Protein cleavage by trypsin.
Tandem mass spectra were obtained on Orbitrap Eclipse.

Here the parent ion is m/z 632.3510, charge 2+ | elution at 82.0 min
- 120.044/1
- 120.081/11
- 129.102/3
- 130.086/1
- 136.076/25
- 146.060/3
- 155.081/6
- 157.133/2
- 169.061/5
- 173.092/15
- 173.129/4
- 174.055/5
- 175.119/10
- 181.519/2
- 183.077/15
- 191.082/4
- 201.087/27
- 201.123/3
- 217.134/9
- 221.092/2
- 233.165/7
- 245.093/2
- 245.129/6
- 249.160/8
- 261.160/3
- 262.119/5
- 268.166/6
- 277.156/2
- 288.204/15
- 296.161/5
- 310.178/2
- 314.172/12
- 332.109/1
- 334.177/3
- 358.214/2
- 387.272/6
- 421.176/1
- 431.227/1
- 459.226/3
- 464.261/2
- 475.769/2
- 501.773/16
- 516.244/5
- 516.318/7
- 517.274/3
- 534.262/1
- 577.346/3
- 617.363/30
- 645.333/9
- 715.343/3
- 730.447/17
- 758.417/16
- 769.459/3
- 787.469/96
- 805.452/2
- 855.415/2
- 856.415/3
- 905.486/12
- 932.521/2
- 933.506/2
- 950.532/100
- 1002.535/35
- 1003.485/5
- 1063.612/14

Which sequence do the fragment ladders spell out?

The precursor ion at m/z 632.3510 carries charge 2+, so its neutral mass is 1262.687 Da.

y series | from C-terminus | start H2O + H+ (19.018):
y1 175.119: +156.101 = R
y2 288.204: +113.085 = L/I
y3 387.272: +99.068 = V
y4 516.318: +129.046 = E
y5 617.363: +101.045 = T
y6 730.447: +113.084 = L/I
y7 787.469: +57.022 = G
y8 950.532: +163.063 = Y
y9 1063.612: +113.080 = L/I
MH+ minus the last y ion: 200.08 = a gap consistent with A + E

From a start of one proton (1.007), the b ions read from the N-terminal end:
b2 201.087: +200.080 = a gap consistent with A + E
b3 314.172: +113.085 = L/I
b5 534.262: +220.090 = a gap consistent with G + Y

That gives <200.080>LYGLTEVLR; these steps do not settle the rest. L stands for leucine or isoleucine, which have the same mass.

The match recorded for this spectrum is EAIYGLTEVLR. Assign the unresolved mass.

200.080 = EA (calculated 200.080)
Total: 1262.687 Da calculated, 1262.687 Da from the precursor.

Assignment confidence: almost certain
Peak labels:
immonium Y 136.076
a2 173.092
y1 175.119
b2-18 183.077
b2 201.087
internal YG 221.092
internal IY-28 249.160
internal IY 277.156
y2 288.204
b3-18 296.161
b3 314.172
internal IYG 334.177
y3 387.272
b4-18 459.226
y8(2+) 475.769
b5-18 516.244
y4 516.318
b5 534.262
y5 617.363
y6 730.447
y7-18 769.459
y7 787.469
y8-18 932.521
y8-17 933.506
y8 950.532
y9 1063.612